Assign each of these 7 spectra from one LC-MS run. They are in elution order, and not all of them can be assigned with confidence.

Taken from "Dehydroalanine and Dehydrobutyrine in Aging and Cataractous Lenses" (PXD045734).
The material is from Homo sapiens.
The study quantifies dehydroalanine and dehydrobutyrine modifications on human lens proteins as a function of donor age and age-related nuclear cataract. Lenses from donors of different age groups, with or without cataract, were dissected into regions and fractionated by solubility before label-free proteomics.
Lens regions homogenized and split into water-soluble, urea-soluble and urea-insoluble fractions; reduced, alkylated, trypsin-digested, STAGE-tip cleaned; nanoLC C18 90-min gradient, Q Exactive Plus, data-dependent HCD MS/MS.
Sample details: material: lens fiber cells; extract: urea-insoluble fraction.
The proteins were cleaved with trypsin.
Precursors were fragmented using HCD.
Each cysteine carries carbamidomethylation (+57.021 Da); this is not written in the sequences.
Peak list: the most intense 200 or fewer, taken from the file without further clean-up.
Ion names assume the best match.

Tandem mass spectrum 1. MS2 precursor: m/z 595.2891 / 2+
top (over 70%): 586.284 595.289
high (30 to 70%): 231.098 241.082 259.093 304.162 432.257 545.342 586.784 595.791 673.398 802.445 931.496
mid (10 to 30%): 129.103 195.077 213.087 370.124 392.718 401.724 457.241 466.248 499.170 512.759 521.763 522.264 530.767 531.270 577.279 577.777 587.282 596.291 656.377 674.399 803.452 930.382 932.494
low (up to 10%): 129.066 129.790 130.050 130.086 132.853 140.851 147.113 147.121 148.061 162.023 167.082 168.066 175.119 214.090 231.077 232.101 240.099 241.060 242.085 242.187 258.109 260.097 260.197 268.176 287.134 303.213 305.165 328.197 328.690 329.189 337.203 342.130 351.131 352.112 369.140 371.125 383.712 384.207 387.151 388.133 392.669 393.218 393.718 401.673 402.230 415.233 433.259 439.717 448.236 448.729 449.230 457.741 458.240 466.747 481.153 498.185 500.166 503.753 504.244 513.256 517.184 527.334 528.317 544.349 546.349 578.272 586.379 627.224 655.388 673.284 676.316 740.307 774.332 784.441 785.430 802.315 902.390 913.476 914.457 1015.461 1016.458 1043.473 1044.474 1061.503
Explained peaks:
- y1, 175.119
- y4, 673.398
- y4^2, 337.203
- y5, 802.445
- y5^2, 401.724
- y6, 931.496
- y6^2, 466.248
- y7^2, 530.767
- b2, 259.093
- b3, 388.133
- b4, 517.184
- b5, 673.284
- b7, 1015.461
- y4-H2O, 655.388
- y4-NH3, 656.377
- y4-NH3^2, 328.690
- y5-H2O, 784.441
- y5-NH3, 785.430
- y5-H2O^2, 392.718
- y6-H2O, 913.476
- y6-NH3, 914.457
- y6-H2O^2, 457.241
- y7-H2O^2, 521.763
- b2-H2O, 241.082
- b3-H2O, 370.124
- b4-H2O, 499.170
- a2, 231.098
- p-H2O^2, 586.284
- p^2, 595.289
- a2 iso1, 232.101
- b2-H2O iso1, 242.085
- b2 iso1, 260.097
- y4-NH3^2 iso1, 329.189
- b3-H2O iso1, 371.125
- y5-H2O^2 iso1, 393.218
- y5-H2O^2 iso2, 393.718
- y5^2 iso1, 402.230
- y6-H2O^2 iso1, 457.741
- y6-H2O^2 iso2, 458.240
- y6^2 iso1, 466.747
- y7-H2O^2 iso1, 522.264
- y7^2 iso1, 531.270
- p-H2O^2 iso1, 586.784
- p-H2O^2 iso2, 587.282
- p^2 iso1, 595.791
- p^2 iso2, 596.291
- y4 iso1, 674.399
- y5 iso1, 803.452
- y6 iso1, 932.494
- b7 iso1, 1016.458
Proposed sequence: EEEERWRR
Assignment confidence: 0.98
Protein: Formin-binding protein 4 (FNBP4, Q8N3X1)
Taxon: Homo sapiens

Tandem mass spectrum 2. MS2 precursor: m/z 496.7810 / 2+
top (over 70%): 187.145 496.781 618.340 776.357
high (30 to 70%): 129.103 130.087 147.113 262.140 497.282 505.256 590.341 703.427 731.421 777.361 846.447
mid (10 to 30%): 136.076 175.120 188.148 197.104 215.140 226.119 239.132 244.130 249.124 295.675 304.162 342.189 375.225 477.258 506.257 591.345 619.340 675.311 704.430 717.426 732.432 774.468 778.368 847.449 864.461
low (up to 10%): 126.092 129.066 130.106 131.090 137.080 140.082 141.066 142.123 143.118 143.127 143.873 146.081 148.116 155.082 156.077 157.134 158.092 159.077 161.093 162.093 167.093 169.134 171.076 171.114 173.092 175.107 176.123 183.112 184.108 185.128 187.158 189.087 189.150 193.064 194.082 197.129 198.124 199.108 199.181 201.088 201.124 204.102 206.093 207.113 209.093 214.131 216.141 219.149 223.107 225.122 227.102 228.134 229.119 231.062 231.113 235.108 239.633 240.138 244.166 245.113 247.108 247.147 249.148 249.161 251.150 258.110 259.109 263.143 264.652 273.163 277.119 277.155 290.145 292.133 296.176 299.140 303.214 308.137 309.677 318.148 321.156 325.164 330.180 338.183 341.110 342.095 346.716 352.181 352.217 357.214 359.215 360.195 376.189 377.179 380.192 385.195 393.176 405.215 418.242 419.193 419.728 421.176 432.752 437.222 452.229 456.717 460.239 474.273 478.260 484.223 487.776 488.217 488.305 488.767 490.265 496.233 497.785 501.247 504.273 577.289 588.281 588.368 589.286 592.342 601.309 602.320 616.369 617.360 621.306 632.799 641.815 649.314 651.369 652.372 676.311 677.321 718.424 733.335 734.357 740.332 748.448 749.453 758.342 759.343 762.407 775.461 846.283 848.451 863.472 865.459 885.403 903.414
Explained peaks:
- y1, 147.113
- y2, 262.140
- y3, 375.225
- y4, 488.305
- y5, 651.369
- b2, 214.131
- b3, 342.189
- b4, 505.256
- b5, 618.340
- b5^2, 309.677
- b6, 731.421
- b7, 846.447
- y1-H2O, 129.103
- y1-NH3, 130.087
- y2-H2O, 244.130
- y2-NH3, 245.113
- y3-H2O, 357.214
- y6-NH3, 762.407
- b2-NH3, 197.104
- b3-NH3, 325.164
- b5-NH3, 601.309
- a4, 477.258
- a5, 590.341
- a6, 703.427
- p-H2O^2, 487.776
- p^2, 496.781
- int(LD-CO), 201.124
- int(LD), 229.119
- int(YL-CO), 249.161
- int(YL), 277.155
- int(QYL), 405.215
- imm. Y, 136.076
- y1-H2O iso1, 130.106
- y1-NH3 iso1, 131.090
- imm. Y iso1, 137.080
- y1 iso1, 148.116
- y2 iso1, 263.143
- a4 iso1, 478.260
- p^2 iso1, 497.282
- p^2 iso2, 497.785
- b4 iso1, 506.257
- a5 iso1, 591.345
- b5 iso1, 619.340
- y5 iso1, 652.372
- a6 iso1, 704.430
- b7 iso1, 847.449
- b7 iso2, 848.451
Proposed sequence: GRQYLLDK
Assignment confidence: 0.99
Protein: Gamma-crystallin S (CRYGS, P22914)
Taxon: Homo sapiens
Likely also present: TITSSYYR, 2+, precursor 495.75. Ions: y1 175.120, b2 215.140, y2 338.183, y3 501.247, y4 588.281, y5 675.311, y6 776.357

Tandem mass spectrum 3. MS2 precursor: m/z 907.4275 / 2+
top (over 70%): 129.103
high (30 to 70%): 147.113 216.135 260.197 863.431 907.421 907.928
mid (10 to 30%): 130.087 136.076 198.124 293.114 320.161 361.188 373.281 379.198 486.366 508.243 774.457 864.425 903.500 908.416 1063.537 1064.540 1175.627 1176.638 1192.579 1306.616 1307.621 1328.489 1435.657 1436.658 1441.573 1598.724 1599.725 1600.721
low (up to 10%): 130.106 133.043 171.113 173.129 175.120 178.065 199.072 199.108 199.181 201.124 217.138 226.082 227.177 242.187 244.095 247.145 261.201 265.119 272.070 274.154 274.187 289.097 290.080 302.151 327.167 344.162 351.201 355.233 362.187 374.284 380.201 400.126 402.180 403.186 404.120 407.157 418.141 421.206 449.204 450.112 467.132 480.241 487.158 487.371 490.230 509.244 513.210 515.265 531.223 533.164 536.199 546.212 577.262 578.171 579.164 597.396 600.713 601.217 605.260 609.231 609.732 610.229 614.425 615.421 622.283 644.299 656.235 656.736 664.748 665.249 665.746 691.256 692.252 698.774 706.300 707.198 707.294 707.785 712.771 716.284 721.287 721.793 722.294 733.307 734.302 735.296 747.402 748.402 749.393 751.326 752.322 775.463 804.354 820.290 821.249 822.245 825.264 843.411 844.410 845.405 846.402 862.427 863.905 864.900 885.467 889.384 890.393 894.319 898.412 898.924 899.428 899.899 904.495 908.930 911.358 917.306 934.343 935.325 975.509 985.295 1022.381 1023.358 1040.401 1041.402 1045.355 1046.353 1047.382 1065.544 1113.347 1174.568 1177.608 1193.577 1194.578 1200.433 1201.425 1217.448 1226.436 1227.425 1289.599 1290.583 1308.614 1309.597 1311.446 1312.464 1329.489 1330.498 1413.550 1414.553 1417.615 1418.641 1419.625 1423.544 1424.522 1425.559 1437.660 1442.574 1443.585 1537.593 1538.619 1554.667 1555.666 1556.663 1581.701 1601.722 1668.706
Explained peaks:
- y1, 147.113
- y2, 260.197
- y3, 373.281
- y4, 486.366
- y5, 614.425
- y6, 774.457
- y7, 903.500
- y8, 1063.537
- y9, 1192.579
- y10, 1306.616
- y11, 1435.657
- y12, 1598.724
- y13^2, 863.905
- b2, 216.135
- b3, 379.198
- b4, 508.243
- b5, 622.283
- b6, 751.326
- b7, 911.358
- b8, 1040.401
- b9, 1200.433
- b10, 1328.489
- b10^2, 664.748
- b11, 1441.573
- b11^2, 721.287
- b12, 1554.667
- y1-H2O, 129.103
- y1-NH3, 130.087
- y2-H2O, 242.187
- y5-NH3, 597.396
- y9-H2O, 1174.568
- y10-NH3, 1289.599
- y11-NH3, 1418.641
- y12-NH3, 1581.701
- b2-H2O, 198.124
- b2-NH3, 199.108
- b3-H2O, 361.188
- b4-H2O, 490.230
- b5-NH3, 605.260
- b6-NH3, 734.302
- b8-H2O, 1022.381
- b10-NH3^2, 656.235
- b11-NH3^2, 712.771
- a3, 351.201
- p-NH3^2, 898.924
- int(LL-CO), 199.181
- int(EN-H2O), 226.082
- int(LL), 227.177
- int(EN), 244.095
- int(YE-CO), 265.119
- int(EC-H2O), 272.070
- int(CQ), 289.097
- int(EC), 290.080
- int(YE), 293.114
- int(QLL), 355.233
- int(CQL), 402.180
- int(YEN), 407.157
- int(ECQ), 418.141
- int(KYE), 421.206
- int(CEC), 450.112
- int(CQLL), 515.265
- int(ECQL), 531.223
- int(ENEC), 533.164
- int(YENE), 536.199
- int(CECQ), 578.171
- imm. C(cam), 133.043
- imm. Y, 136.076
- y1-H2O iso1, 130.106
- b2 iso1, 217.138
- y2 iso1, 261.201
- y3 iso1, 374.284
- b3 iso1, 380.201
- int(CQL) iso1, 403.186
- y4 iso1, 487.371
- b4 iso1, 509.244
- b10-NH3^2 iso1, 656.736
- b10^2 iso1, 665.249
- b10^2 iso2, 665.746
- b11^2 iso1, 721.793
- b11^2 iso2, 722.294
- y6 iso1, 775.463
- p-NH3^2 iso1, 899.428
- y7 iso1, 904.495
- b8 iso1, 1041.402
- y8 iso1, 1064.540
- y8 iso2, 1065.544
- y9 iso1, 1193.577
- y9 iso2, 1194.578
- y10 iso1, 1307.621
- y10 iso2, 1308.614
- b10 iso1, 1329.489
- b10 iso2, 1330.498
- y11 iso1, 1436.658
- y11 iso2, 1437.660
- b11 iso1, 1442.574
- b11 iso2, 1443.585
- b12 iso1, 1555.666
- b12 iso2, 1556.663
- y12 iso1, 1599.725
- y12 iso2, 1600.721
- y12 iso3, 1601.722
Proposed sequence: SKYENECECQLLLK
Assignment confidence: 0.99
Protein: Filensin (BFSP1, Q12934)
Taxon: Homo sapiens

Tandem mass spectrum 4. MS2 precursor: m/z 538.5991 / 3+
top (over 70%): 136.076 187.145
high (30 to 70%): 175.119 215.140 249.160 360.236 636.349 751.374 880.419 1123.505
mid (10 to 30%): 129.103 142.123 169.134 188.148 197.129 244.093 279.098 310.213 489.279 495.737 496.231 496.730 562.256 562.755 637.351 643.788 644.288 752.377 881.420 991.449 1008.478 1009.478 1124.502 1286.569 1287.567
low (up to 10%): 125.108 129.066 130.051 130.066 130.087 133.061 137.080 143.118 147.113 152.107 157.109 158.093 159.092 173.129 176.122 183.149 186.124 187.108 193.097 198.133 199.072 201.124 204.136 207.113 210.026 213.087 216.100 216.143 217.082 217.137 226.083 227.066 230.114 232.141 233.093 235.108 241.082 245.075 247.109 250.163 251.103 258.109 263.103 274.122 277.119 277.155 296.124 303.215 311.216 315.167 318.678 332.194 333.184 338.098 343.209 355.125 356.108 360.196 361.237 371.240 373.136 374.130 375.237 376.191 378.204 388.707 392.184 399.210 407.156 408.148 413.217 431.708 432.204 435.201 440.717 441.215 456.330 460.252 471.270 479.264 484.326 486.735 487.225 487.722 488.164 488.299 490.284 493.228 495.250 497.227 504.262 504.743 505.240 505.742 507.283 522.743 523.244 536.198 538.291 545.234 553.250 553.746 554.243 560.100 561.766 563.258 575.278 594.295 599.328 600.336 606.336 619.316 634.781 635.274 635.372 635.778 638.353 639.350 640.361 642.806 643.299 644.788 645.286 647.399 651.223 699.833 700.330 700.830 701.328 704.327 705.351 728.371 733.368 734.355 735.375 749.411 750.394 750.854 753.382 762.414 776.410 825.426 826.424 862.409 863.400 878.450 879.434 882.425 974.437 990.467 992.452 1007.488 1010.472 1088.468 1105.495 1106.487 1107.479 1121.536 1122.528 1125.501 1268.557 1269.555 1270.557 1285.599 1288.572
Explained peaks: no ion series assigned
Proposed sequence: no confident match

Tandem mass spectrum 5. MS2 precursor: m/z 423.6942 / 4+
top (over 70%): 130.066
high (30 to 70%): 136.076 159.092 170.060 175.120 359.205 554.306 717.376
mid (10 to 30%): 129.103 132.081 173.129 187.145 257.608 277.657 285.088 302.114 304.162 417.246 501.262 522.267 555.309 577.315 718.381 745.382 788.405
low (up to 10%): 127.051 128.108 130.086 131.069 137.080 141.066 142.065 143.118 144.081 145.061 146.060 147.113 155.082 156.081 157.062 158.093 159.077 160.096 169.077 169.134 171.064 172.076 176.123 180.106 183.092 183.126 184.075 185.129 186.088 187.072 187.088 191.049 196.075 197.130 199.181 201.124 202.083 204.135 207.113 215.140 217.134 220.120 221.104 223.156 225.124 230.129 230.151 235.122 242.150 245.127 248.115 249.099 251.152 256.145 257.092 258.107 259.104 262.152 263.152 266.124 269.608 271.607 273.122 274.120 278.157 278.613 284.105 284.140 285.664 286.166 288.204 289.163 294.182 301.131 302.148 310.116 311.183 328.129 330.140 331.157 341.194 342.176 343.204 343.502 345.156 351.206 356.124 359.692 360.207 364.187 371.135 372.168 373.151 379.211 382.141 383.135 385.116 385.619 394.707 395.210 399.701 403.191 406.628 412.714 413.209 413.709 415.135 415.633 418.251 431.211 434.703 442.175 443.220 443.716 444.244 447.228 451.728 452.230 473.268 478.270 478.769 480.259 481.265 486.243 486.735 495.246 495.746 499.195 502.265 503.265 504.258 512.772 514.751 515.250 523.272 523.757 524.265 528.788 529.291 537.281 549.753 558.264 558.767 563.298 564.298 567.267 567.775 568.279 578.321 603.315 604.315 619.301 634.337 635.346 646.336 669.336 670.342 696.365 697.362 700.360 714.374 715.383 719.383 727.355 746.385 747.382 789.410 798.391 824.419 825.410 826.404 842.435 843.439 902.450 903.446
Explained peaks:
- y1, 175.120
- y2, 304.162
- y3, 417.246
- y4, 554.306
- y4^2, 277.657
- y5, 717.376
- y6, 788.405
- y6^2, 394.707
- y7, 902.450
- y7^2, 451.728
- y8^2, 495.246
- y9^2, 523.757
- y10^2, 567.267
- b2, 302.114
- b3, 373.151
- y1-NH3, 158.093
- y4-NH3, 537.281
- y7-NH3^2, 443.220
- y8-H2O^2, 486.243
- y8-NH3^2, 486.735
- y9-H2O^2, 514.751
- y10-H2O^2, 558.264
- b2-H2O, 284.105
- a2, 274.120
- a3, 345.156
- int(GSN), 259.104
- int(SNA), 273.122
- int(GSNA), 330.140
- int(AYH), 372.168
- imm. Y, 136.076
- imm. W, 159.092
- imm. Y iso1, 137.080
- imm. W iso1, 160.096
- y1 iso1, 176.123
- y4^2 iso1, 278.157
- y6^2 iso1, 395.210
- y3 iso1, 418.251
- y7^2 iso1, 452.230
- y8^2 iso1, 495.746
- y9-H2O^2 iso1, 515.250
- y4 iso1, 555.309
- y10-H2O^2 iso1, 558.767
- y5 iso1, 718.381
- y5 iso2, 719.383
- y6 iso1, 789.410
- y7 iso1, 903.446
Proposed sequence: WDAWSGSNAYHIER
Assignment confidence: 0.99
Protein: Beta-crystallin A3 (CRYBA1, P05813)
Taxon: Homo sapiens

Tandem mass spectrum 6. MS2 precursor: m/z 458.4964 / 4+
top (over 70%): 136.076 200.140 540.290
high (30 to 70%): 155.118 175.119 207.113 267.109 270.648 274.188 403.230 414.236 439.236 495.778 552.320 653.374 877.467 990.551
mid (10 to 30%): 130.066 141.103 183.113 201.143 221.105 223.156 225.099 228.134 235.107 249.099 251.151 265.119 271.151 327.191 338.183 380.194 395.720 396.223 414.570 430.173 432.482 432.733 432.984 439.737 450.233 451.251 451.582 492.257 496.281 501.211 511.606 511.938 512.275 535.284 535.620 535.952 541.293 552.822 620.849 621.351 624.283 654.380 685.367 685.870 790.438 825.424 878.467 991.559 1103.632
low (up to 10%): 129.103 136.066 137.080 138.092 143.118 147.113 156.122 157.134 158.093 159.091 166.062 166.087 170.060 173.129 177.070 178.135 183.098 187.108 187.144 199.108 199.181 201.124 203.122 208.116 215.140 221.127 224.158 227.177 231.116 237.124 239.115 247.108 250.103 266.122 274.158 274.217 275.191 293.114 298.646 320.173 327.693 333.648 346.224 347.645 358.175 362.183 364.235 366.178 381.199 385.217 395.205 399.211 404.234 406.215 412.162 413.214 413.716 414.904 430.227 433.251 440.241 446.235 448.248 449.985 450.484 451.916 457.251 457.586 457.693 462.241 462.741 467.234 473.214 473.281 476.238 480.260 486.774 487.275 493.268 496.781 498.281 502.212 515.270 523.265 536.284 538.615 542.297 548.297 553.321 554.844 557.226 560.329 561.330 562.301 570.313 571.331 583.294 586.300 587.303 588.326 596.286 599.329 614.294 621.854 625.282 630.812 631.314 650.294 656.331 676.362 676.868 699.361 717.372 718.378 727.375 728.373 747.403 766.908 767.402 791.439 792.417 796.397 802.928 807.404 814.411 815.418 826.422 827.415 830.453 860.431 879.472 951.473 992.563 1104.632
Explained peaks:
- y1, 175.119
- y2, 274.188
- y3, 403.230
- y4, 540.290
- y4^2, 270.648
- y5, 653.374
- y5^2, 327.191
- y6, 790.438
- y6^2, 395.720
- y7, 877.467
- y7^2, 439.236
- y8, 990.551
- y8^2, 495.778
- y9, 1103.632
- y9^2, 552.320
- y10^2, 620.849
- y10^3, 414.236
- y11^2, 685.367
- y12^2, 766.908
- y12^3, 511.606
- y13^3, 535.284
- b2, 228.134
- y1-NH3, 158.093
- y3-H2O, 385.217
- y4-NH3, 523.265
- y7-NH3, 860.431
- y7-H2O^2, 430.227
- y8-H2O^2, 486.774
- y11-H2O^2, 676.362
- a2, 200.140
- int(LS-CO), 173.129
- int(LS-H2O), 183.113
- int(IL-CO), 199.181
- int(LS), 201.124
- int(AY-CO), 207.113
- int(HI-CO), 223.156
- int(SH), 225.099
- int(IL), 227.177
- int(AY), 235.107
- int(EH-CO), 239.115
- int(EH-H2O), 249.099
- int(HI), 251.151
- int(YE-CO), 265.119
- int(EH), 267.109
- int(YE), 293.114
- int(LSH-H2O), 320.173
- int(LSH), 338.183
- int(EHI-H2O), 362.183
- int(HIL), 364.235
- int(HEV), 366.178
- int(EHI), 380.194
- int(YEH-H2O), 412.162
- int(YEH), 430.173
- int(AYEH), 501.211
- imm. Y, 136.076
- imm. Y iso1, 137.080
- a2 iso1, 201.143
- int(AY-CO) iso1, 208.116
- int(HI-CO) iso1, 224.158
- int(EH-H2O) iso1, 250.103
- int(YE-CO) iso1, 266.122
- y4^2 iso1, 271.151
- y2 iso1, 275.191
- y5^2 iso1, 327.693
- int(EHI) iso1, 381.199
- y6^2 iso1, 396.223
- y3 iso1, 404.234
- y10^3 iso1, 414.570
- y10^3 iso2, 414.904
- y7^2 iso1, 439.737
- y7^2 iso2, 440.241
- y8-H2O^2 iso1, 487.275
- y8^2 iso1, 496.281
- y8^2 iso2, 496.781
- int(AYEH) iso1, 502.212
- y12^3 iso1, 511.938
- y12^3 iso2, 512.275
- y13^3 iso1, 535.620
- y13^3 iso2, 535.952
- y13^3 iso3, 536.284
- y4 iso1, 541.293
- y4 iso2, 542.297
- y9^2 iso1, 552.822
- y9^2 iso2, 553.321
- y10^2 iso1, 621.351
- y10^2 iso2, 621.854
- y5 iso1, 654.380
- y11-H2O^2 iso1, 676.868
- y11^2 iso1, 685.870
- y6 iso1, 791.439
- y7 iso1, 878.467
- y7 iso2, 879.472
- y8 iso1, 991.559
- y8 iso2, 992.563
- y9 iso1, 1104.632
Proposed sequence: NIAYEHILSHLHEVR
Assignment confidence: 0.99
Protein: Carbonic anhydrase 14 (CA14, Q9ULX7)
Taxon: Homo sapiens

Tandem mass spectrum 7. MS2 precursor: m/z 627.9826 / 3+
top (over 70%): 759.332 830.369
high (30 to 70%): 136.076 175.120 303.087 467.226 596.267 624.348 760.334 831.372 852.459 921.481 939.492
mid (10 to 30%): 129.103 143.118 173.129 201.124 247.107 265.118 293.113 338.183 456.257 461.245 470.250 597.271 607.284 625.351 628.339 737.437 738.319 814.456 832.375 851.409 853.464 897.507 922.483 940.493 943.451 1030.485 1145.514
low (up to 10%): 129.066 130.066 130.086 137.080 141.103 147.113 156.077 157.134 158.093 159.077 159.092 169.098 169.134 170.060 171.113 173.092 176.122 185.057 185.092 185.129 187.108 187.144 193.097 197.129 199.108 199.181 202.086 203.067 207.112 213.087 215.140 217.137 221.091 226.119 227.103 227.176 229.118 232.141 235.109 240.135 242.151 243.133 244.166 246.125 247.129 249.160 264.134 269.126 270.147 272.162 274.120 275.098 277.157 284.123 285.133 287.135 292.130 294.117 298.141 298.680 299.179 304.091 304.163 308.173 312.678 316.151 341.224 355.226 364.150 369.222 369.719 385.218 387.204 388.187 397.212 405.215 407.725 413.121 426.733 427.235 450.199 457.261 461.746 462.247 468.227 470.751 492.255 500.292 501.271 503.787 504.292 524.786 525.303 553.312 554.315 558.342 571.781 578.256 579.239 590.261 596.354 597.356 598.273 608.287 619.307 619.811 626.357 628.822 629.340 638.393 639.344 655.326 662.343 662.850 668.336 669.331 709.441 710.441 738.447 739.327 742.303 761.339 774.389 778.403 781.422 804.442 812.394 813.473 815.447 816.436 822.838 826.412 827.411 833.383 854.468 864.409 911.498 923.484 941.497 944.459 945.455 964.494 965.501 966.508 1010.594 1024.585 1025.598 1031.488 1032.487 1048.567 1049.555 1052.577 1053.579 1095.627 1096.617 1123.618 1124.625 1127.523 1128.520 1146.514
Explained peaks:
- y1, 175.120
- y2, 304.163
- y3, 467.226
- y4, 596.267
- y5, 759.332
- y6, 830.369
- y7, 943.451
- y8, 1030.485
- y9, 1145.514
- b2, 185.129
- b4, 456.257
- b5, 553.312
- b5^2, 277.157
- b6, 624.348
- b6^2, 312.678
- b7, 737.437
- b7^2, 369.222
- b8, 852.459
- b8^2, 426.733
- b9, 939.492
- b9^2, 470.250
- b10, 1052.577
- b11, 1123.618
- y1-NH3, 158.093
- y2-NH3, 287.135
- y3-NH3, 450.199
- y4-H2O, 578.256
- y4-NH3, 579.239
- y5-NH3, 742.303
- b9-H2O, 921.481
- b9-H2O^2, 461.245
- a2, 157.134
- a6, 596.354
- a7, 709.441
- a9, 911.498
- a10, 1024.585
- int(PA-CO), 141.103
- int(PA), 169.098
- int(SL-CO), 173.129
- int(DS-H2O), 185.057
- int(DP-CO), 185.092
- int(SL), 201.124
- int(DS), 203.067
- int(AY-CO), 207.112
- int(DP), 213.087
- int(LD), 229.118
- int(AY), 235.109
- int(YE-CO), 265.118
- int(SLA), 272.162
- int(DPA), 284.123
- int(YE), 293.113
- int(LDS-H2O), 298.141
- int(LDS), 316.151
- int(AYE), 364.150
- int(LRD), 385.218
- int(DPAL), 397.212
- imm. Y, 136.076
- imm. Y iso1, 137.080
- y1 iso1, 176.122
- int(YE) iso1, 294.117
- b8^2 iso1, 427.235
- b4 iso1, 457.261
- b9-H2O^2 iso1, 461.746
- b9-H2O^2 iso2, 462.247
- y3 iso1, 468.227
- b9^2 iso1, 470.751
- b5 iso1, 554.315
- y4 iso1, 597.271
- a6 iso1, 597.356
- y4 iso2, 598.273
- b6 iso1, 625.351
- b6 iso2, 626.357
- a7 iso1, 710.441
- b7 iso1, 738.447
- y5 iso1, 760.334
- y5 iso2, 761.339
- y6 iso1, 831.372
- y6 iso2, 832.375
- y6 iso3, 833.383
- b8 iso1, 853.464
- b8 iso2, 854.468
- b9-H2O iso1, 922.483
- b9-H2O iso2, 923.484
- b9 iso1, 940.493
- b9 iso2, 941.497
- y7 iso1, 944.459
- y7 iso2, 945.455
- y8 iso1, 1031.488
- y8 iso2, 1032.487
- b10 iso1, 1053.579
- b11 iso1, 1124.625
- y9 iso1, 1146.514
Proposed sequence: ALRDPALDSLAYEYER
Assignment confidence: 0.99
Protein: Tumor necrosis factor receptor type 1-associated DEATH domain protein (TRADD, Q15628)
Taxon: Homo sapiens
Likely also present: QYLLMPGDYR, 2+, precursor 628.31. Ions: b2 292.130, y2 338.183, b3 405.215, y5 607.284, y7 851.409, y8 964.494